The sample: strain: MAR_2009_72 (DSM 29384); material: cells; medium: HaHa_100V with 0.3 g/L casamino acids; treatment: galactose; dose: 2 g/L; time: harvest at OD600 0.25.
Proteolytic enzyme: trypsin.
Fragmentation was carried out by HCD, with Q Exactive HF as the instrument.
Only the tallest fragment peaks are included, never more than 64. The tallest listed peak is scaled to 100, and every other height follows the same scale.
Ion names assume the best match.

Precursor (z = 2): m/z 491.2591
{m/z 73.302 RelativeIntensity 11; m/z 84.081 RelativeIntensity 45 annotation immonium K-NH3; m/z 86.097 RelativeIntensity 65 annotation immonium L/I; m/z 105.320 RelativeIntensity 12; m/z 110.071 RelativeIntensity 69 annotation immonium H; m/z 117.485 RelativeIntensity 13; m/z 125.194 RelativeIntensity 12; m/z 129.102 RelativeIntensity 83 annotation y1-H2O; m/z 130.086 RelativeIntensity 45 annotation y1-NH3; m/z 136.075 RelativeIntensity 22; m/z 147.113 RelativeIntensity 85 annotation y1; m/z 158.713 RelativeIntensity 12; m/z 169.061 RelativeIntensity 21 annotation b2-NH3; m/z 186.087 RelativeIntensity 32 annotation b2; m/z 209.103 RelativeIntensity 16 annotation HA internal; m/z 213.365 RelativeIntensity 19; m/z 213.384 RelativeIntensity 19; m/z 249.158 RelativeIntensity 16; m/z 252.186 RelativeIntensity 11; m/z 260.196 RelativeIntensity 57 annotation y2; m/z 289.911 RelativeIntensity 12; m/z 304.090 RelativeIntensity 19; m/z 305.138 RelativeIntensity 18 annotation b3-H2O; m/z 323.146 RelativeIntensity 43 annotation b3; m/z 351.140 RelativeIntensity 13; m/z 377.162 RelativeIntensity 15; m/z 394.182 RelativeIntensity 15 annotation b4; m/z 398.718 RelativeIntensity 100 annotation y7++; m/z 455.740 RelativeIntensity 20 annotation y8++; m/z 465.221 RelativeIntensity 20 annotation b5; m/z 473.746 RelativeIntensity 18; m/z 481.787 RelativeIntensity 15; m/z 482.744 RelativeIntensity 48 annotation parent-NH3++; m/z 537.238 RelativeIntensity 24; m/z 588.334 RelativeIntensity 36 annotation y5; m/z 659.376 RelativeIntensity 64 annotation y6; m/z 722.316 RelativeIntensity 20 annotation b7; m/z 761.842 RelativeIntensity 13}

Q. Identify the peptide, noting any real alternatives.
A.
* ANHAAQELK, firm

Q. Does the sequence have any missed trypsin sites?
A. No.

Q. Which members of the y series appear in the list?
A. y1, y2, y5, y6, y7 and y8.

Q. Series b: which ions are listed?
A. b2, b3, b4, b5 and b7.